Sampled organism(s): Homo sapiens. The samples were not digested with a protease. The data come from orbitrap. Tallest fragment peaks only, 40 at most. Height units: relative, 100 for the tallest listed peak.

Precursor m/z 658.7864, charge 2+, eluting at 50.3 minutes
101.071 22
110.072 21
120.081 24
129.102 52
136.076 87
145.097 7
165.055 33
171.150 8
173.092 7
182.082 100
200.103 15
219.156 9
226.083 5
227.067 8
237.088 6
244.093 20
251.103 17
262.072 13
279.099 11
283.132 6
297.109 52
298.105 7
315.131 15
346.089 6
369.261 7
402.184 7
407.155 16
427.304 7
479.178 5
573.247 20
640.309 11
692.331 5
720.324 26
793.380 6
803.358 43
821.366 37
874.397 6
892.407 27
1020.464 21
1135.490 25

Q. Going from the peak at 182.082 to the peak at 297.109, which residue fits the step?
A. For a gap of 115.027, the match is aspartate (D), with residue mass 115.027.

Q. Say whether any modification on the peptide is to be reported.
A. No modification to report.

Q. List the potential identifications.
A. KVDDDFTAQDY
Posterior probability: 0.99

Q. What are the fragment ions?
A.
mz,ion
101.071,imm Q
120.081,imm F
136.076,imm Y
145.097,TA-28 internal
173.092,TA internal
182.082,y1
200.103,AQ internal
244.093,QD internal
279.099,y2-18
297.109,y2
315.131,AQD internal
346.089,DDD internal
402.184,b7-18^2
407.155,y3-18
479.178,y4-17
573.247,b5
692.331,a6
720.324,b6
803.358,b7-18
821.366,b7
874.397,b8-18
892.407,b8
1020.464,b9
1135.490,b10

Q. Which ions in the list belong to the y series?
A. y1 and y2.

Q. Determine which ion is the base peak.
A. m/z 182.082, ion y1, the last residue (Y), charge 1+.

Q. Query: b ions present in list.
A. b5, b6, b7, b8, b9 and b10.

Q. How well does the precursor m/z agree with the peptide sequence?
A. +1.1 ppm, based on a calculated m/z of 658.7857.